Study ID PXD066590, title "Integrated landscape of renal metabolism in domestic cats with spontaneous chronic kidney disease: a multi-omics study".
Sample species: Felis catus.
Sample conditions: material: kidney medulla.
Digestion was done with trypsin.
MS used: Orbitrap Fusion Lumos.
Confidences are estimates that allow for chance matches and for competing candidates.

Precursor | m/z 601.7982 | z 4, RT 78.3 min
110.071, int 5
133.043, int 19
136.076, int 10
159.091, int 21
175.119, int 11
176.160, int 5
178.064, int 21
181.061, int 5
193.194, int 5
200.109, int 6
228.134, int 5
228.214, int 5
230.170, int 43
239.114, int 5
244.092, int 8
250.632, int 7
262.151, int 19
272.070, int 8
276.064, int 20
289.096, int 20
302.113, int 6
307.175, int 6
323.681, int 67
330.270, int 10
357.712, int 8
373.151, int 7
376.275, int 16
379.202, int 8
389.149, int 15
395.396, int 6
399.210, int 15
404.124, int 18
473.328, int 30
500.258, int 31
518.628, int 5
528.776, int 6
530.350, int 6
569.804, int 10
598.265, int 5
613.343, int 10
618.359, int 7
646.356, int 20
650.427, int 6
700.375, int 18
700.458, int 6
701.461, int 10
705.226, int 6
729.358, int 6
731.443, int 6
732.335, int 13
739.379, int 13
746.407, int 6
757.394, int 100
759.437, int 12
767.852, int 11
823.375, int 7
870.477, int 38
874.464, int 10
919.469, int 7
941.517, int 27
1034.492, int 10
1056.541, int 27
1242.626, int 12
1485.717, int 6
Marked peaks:
* 175.119 = y1 +R
* 262.151 = y2 +S
* 399.210 = y3 +H
* 200.109 = y3^2
* 500.258 = y4 +T
* 250.632 = y4^2
* 613.343 = y5 +L
* 307.175 = y5^2
* 700.375 = y6 +S
* 757.394 = y7 +G
* 379.202 = y7^2
* 870.477 = y8 +L
* 941.517 = y9 +A
* 1056.541 = y10 +D
* 528.776 = y10^2
* 1242.626 = y11 +W
* 1485.717 = y13 +DQ
* 823.375 = y14^2 +C(+57.02)
* 289.096 = b2 +C(+57.02)Q
* 646.356 = b3 +K(+229.16)
* 323.681 = b3^2
* 759.437 = b4 +I
* 919.469 = b5 +C(+57.02)
* 1034.492 = b6 +D
* 732.335 = b9^2 +QWD
* 767.852 = b10^2 +A
* 739.379 = y7-H2O
* 272.070 = b2-NH3
* 133.043 = a1
* 618.359 = a3
* 731.443 = a4
* 239.114 = TH internal
* 244.092 = DQ internal
* 276.064 = C(+57.02)D internal
* 302.113 = WD internal
* 373.151 = WDA internal
* 389.149 = IC(+57.02)D internal
* 404.124 = C(+57.02)DQ internal
* 746.407 = K(+229.16)IC(+57.02)D internal
* 110.071 = imm. H
* 159.091 = imm. W
* 230.170 = tag ion
Top candidate: C(+57.02)QK(+229.16)IC(+57.02)DQWDALGSLTHSR
ID confidence: confident, 99%
Mods: carbamidomethylation on C1, a TMT 6/10/11-plex tag on K3 and carbamidomethylation on C5; Calculated monoisotopic mass: 2403.1626 Da; Bond coverage: 16 of 17; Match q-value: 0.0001; Taxon: Felis catus